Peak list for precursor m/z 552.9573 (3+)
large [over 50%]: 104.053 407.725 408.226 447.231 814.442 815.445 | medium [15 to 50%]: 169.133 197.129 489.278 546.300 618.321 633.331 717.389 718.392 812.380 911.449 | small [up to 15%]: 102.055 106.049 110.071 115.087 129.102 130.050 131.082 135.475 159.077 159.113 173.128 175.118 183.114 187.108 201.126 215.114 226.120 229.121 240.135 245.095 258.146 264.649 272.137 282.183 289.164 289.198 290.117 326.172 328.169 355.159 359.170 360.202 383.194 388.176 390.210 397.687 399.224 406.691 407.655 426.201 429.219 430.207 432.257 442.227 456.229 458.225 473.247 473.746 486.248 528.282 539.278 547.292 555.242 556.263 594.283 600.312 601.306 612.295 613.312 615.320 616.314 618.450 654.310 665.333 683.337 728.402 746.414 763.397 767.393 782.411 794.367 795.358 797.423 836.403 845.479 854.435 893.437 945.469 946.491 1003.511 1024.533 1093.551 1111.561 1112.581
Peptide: EKPQEAEVISVGTGGR
Estimated confidence: 99%
Modifications: none | Chemical formula: C69H117N21O26 | Mass error: +1.3 ppm | Share of listed intensity explained: 29% | Cleavages seen: 11 of 15 | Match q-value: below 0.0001 | Species: Akkermansia muciniphila | Measured neutral mass: 1655.850 Da | Order not fixed by the main ion series: E1-K2, P3-E5
Marked peaks: y5 (447.231) | y7 (633.331) | b8 (911.449) | y6 (546.300) | b7 (812.380) | b8-H2O (893.437) | y8 (746.414) | y4 (390.210) | b7-H2O (794.367) | internal PQEAEV (654.310) | y1 (175.118) | internal PQEAE (555.242) | b10-H2O (1093.551) | b2-H2O (240.135) | y7-H2O (615.320) | internal PQEA (426.201) | y3 (289.164) | internal PQE (355.159) | y5-H2O (429.219) | b7-NH3 (795.358) | b8^2 (456.229) | b9 (1024.533) | y9 (845.479) | b6-H2O (665.333) | b6 (683.337) | y5-NH3 (430.207) | b7^2 (406.691) | y6-H2O (528.282) | a1 (102.055) | b5 (612.295) | b10 (1111.561) | b7-H2O^2 (397.687) | b5-H2O (594.283) | y6-H2O^2 (264.649) | y8-H2O (728.402) | y7-NH3 (616.314) | b2 (258.146) | y3-NH3 (272.137) | y2-NH3 (215.114)
Probably co-isolated: TGMPVEGGSLR/2 at m/z 552.28, with b2 (159.077) | b3 (290.117) | y4 (432.257) | y5 (489.278) | y6 (618.321) | y7 (717.389) | y8 (814.442)

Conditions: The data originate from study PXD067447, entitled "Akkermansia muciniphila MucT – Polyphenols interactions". The sample derives from Akkermansia muciniphila ATCC BAA-835. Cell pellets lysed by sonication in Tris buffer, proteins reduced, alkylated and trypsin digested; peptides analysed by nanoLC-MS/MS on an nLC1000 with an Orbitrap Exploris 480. Conditions of this sample: strain: MucT (ATCC BAA-835); material: cells; medium: basal medium; treatment: vehicle control; time: 21 h. Digestion enzyme: trypsin. Acquired on Orbitrap Exploris 480 with HCD.